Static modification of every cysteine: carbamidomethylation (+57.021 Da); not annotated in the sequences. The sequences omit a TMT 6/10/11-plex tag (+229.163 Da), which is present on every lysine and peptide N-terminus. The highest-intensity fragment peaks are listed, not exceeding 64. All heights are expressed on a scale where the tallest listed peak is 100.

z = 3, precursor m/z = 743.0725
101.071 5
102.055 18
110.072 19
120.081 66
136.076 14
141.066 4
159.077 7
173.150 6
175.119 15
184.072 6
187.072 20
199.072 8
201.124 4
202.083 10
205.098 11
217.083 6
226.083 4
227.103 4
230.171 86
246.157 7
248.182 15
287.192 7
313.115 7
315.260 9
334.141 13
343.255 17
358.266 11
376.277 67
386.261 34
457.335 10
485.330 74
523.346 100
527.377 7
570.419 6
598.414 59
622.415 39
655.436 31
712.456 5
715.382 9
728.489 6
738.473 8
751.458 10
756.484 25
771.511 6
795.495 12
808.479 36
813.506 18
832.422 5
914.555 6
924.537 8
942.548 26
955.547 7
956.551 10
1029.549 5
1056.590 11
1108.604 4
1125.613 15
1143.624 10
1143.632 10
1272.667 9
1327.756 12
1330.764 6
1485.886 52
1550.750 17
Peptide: GVVIGTGENSEFGEVFK (prob. 0.99)
Mods: only the fixed ones | Theoretical neutral mass: 2226.1938 Da | Precursor mass error: +0.8 ppm | Matched intensity: 77% | Bond coverage: 16 of 16 | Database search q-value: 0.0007 | Protein match: Calcium-transporting ATPase type 2C member 1 (ATP2C1, P98194) | Location: 230-246
Matched peaks: 102.06: imm. E, 120.08: imm. F, 141.07: int. GT-H2O, 159.08: int. GT, 184.07: int. NS-H2O, 187.07: int. GE, 199.07: int. SE-H2O, 202.08: int. NS, 205.10: int. FG, 217.08: int. SE, 230.17: intact tag, 287.19: b1, 334.14: int. EFG, 358.27: a2, 376.28: y1, 386.26: b2, 457.34: a3, 485.33: b3, 523.35: y2, 570.42: a4, 598.41: b4, 622.42: y3, 655.44: b5, 728.49: a6, 738.47: b6-H2O, 751.46: y4, 756.48: b6, 795.50: b7-H2O, 808.48: y5, 813.51: b7, 914.56: a8, 924.54: b8-H2O, 942.55: b8, 955.55: y6, 1056.59: b9, 1125.61: b10-H2O, 1143.62: b10, 1272.67: b11

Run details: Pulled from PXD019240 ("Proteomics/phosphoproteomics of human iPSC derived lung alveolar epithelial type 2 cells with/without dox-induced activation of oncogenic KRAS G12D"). Derived from Homo sapiens. Sample conditions: strain: iPSC line with NKX2-1 GFP and SFTPC tdTomato reporters; material: iPSC-derived alveolar epithelial type 2 cells; genotype: doxycycline-inducible KRAS G12D in AAVS1; extract: whole proteome; tmt mix: doxycycline vs vehicle. For digestion, trypsin was used. Tandem mass spectra were obtained on Q Exactive HF-X. These are deconvoluted peaks, so an ion of higher charge, the precursor included, can appear at its 1+ m/z.